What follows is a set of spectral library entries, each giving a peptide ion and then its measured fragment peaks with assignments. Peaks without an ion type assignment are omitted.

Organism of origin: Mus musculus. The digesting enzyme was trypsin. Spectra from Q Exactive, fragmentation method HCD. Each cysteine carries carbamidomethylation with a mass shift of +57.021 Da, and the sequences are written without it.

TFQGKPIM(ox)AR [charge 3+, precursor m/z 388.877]
<peaks>
101.07 / 142 imm. Q;
120.08 / 406 imm. F;
158.09 / 32 y1-NH3;
175.12 / 125 y1;
186.09 / 28 internal QG;
186.12 / 151 internal GK;
221.13 / 999 a2;
231.11 / 12 b2-H2O;
246.16 / 43 y2;
249.12 / 55 b2;
270.17 / 42 y5-CH4SO++;
276.13 / 43 internal FQ;
302.17 / 143 y5++;
314.18 / 15 internal QGK;
329.19 / 75 y3-CH4SO;
366.21 / 29 y6++;
393.19 / 60 y3;
394.72 / 33 y7++;
426.75 / 14 y8-CH4SO++;
442.28 / 26 y4-CH4SO;
450.24 / 285 y8-NH3++;
458.75 / 21 y8++;
500.29 / 16 y9-CH4SO++;
506.27 / 42 y4;
532.29 / 27 y9++;
539.33 / 484 y5-CH4SO;
603.33 / 480 y5;
667.43 / 35 y6-CH4SO;
724.44 / 42 y7-CH4SO;
731.42 / 24 y6;
788.44 / 29 y7
</peaks>
Chance of being right: 99%

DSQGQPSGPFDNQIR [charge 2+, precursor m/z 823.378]
<peaks>
101.07 / 252 imm. Q;
157.10 / 26 internal PS-CO;
158.09 / 12 y1-NH3;
175.07 / 53 a2;
175.12 / 105 y1;
185.06 / 46 b2-H2O;
185.09 / 25 internal PS;
186.09 / 85 internal QG;
198.09 / 18 internal SQ-H2O;
203.07 / 81 b2;
216.10 / 50 internal SQ;
224.10 / 11 internal PSG-H2O;
242.11 / 15 internal PSG;
273.12 / 10 internal SQG;
288.20 / 36 y2;
313.11 / 183 b3-H2O;
314.15 / 95 internal QGQ;
331.12 / 87 b3;
370.13 / 62 b4-H2O;
371.12 / 11 b4-NH3;
388.15 / 169 b4;
401.18 / 20 internal SQGQ;
416.26 / 21 y3;
445.23 / 21 y7++;
473.74 / 17 y8++;
498.20 / 50 b5-H2O;
499.18 / 49 b5-NH3;
516.20 / 69 b5;
530.30 / 173 y4;
556.78 / 12 y10-H2O++;
565.78 / 108 y10++;
601.26 / 23 internal PSGPFD;
620.80 / 41 y11-H2O++;
645.33 / 41 y5;
792.40 / 11 y6;
889.45 / 98 y7;
929.45 / 11 y8-NH3;
946.47 / 119 y8;
1033.51 / 77 y9;
1112.54 / 52 y10-H2O;
1113.54 / 56 y10-NH3;
1130.56 / 999 y10;
1298.61 / 17 y12-NH3;
1315.63 / 55 y12
</peaks>
Chance of being right: 99%